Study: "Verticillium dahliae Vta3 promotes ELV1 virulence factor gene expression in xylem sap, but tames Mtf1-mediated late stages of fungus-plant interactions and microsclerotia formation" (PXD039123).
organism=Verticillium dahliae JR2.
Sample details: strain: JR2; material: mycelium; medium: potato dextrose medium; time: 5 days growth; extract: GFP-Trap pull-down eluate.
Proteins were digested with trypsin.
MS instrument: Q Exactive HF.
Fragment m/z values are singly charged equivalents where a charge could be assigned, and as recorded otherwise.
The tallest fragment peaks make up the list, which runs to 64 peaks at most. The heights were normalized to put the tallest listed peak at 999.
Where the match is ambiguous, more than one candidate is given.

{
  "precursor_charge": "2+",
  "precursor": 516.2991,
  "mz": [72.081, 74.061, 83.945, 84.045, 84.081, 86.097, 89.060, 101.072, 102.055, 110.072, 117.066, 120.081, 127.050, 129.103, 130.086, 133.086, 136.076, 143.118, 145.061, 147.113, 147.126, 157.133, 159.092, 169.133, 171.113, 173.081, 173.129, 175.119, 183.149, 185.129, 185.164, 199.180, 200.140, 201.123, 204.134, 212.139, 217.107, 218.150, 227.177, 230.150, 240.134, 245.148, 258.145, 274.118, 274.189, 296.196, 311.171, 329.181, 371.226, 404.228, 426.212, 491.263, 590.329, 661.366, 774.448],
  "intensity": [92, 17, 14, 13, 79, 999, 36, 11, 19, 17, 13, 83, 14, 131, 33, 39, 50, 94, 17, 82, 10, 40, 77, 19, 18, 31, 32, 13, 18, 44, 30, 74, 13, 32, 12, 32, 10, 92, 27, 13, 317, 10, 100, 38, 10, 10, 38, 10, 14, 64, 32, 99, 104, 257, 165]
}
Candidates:
- GSILAVSWAK [confident]
Mods: none; Theoretical neutral mass: 1030.5811 Da; Mass error: +2.4 ppm; Order not fixed by the main ion series: G1-S2
Matched peaks:
147.113,y1+
218.150,y2+
404.228,y3+
491.263,y4+
590.329,y5+
661.366,y6+
774.448,y7+
145.061,b2+
258.145,b3+
371.226,b4+
129.103,y1-H2O+
130.086,y1-NH3+
200.140,y2-H2O+
201.123,y2-NH3+
127.050,b2-H2O+
240.134,b3-H2O+
117.066,a2+
230.150,a3+
143.118,AV-CO internal
157.133,LA-CO internal
171.113,AV internal
185.129,LA internal
199.180,IL-CO internal
227.177,IL internal
274.118,SW internal
72.081,immonium V
84.081,immonium K-NH3
86.097,immonium L/I
159.092,immonium W